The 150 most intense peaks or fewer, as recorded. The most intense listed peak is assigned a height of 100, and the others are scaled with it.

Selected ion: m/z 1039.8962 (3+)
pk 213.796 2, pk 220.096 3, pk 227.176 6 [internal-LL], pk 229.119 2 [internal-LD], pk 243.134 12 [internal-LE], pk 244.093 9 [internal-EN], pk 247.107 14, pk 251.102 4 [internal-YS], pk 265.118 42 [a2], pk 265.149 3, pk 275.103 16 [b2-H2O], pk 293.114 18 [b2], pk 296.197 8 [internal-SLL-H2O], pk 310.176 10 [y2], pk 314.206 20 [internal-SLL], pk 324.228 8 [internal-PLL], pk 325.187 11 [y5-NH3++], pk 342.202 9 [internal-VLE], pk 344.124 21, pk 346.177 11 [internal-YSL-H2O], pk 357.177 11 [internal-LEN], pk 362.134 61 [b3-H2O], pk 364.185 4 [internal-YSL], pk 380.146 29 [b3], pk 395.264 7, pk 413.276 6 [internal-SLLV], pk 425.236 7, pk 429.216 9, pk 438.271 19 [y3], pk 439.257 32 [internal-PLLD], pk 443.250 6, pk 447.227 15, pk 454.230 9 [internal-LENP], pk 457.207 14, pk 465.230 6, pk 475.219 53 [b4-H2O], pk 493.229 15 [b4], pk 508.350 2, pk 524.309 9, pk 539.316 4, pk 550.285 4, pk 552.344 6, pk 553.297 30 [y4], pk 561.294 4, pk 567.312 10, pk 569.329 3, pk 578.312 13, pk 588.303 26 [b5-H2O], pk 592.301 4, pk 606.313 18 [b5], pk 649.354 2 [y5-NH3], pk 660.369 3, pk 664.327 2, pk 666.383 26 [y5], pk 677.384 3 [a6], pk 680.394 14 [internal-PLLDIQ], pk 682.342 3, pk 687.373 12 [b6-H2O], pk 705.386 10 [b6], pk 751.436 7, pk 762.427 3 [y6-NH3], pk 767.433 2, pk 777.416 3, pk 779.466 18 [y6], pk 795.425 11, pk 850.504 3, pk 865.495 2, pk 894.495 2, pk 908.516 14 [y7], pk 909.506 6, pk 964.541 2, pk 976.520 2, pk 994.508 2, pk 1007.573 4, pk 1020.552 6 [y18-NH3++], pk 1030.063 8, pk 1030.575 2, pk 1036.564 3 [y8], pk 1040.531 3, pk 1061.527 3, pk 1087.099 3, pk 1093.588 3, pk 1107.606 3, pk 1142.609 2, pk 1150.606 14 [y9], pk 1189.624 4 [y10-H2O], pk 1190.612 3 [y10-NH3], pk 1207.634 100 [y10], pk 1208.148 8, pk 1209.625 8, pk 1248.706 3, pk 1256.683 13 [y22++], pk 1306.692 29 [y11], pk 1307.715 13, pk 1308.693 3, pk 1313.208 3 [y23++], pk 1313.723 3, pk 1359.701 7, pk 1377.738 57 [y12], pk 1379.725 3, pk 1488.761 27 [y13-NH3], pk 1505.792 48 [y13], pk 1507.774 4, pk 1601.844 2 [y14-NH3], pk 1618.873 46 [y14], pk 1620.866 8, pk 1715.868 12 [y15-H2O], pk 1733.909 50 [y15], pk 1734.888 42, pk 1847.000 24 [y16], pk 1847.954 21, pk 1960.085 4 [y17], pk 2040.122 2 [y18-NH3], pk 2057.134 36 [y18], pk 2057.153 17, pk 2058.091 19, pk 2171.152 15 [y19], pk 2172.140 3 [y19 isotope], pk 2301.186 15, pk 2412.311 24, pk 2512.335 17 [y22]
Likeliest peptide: EYSLLVLENPLLDIQAVGNQELLDKYK (99%)
Chemical formula: C142H229N33O45
Calculated monoisotopic mass: 3116.6645 Da
Matched intensity: 72%
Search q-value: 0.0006
Order taken from the database: E1-Y2, L7-E8, Y26-K27

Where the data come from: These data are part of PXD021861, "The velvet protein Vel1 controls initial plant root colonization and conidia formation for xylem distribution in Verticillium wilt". Sample origin: Verticillium dahliae JR2. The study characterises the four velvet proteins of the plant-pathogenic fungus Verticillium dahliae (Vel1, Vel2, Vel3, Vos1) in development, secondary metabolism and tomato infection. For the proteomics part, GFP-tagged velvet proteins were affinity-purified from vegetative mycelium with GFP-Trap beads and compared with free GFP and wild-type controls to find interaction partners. Enzyme used for proteolysis: trypsin. Instrument for these spectra: Q Exactive HF. Charge deconvolution was applied to those fragments whose charge was readable.